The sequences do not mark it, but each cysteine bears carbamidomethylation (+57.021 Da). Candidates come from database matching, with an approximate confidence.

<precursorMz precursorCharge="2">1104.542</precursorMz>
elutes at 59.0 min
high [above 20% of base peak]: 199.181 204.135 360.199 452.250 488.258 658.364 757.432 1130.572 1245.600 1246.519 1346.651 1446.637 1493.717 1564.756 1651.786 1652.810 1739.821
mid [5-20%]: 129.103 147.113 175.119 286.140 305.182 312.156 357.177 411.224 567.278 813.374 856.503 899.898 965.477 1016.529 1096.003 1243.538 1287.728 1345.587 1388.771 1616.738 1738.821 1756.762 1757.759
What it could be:
1) LIGDASSAFTDNCVVGIQANR (confidence 0.99)
Elemental formula: C92H150N28O33S
Calculated mass: 2207.0641 Da
Explained intensity: 64%
Backbone bonds with an ion: 14 of 20
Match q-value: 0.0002
Source protein: fumarate hydratase (LOC116294387, A0A6P8HN98)
Position in protein: 410-430
Peak annotations:
175.12  y(1)
199.18  a(2)
286.14  int. IGD
357.18  int. IGDA
360.20  y(3)
452.25  b(5)-H2O
488.26  y(4)
658.36  y(6)
757.43  y(7)
856.50  y(8)
1016.53  y(9)
1130.57  y(10)
1245.60  y(11)
1346.65  y(12)
1493.72  y(13)
1564.76  y(14)
1651.79  y(15)
1738.82  y(16)
1739.82  y(16)+i

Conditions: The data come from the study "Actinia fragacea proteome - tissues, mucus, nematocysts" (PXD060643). The biological material was derived from Actinia fragacea. Cleavage enzyme: trypsin. These are HCD spectra acquired on Q Exactive HF.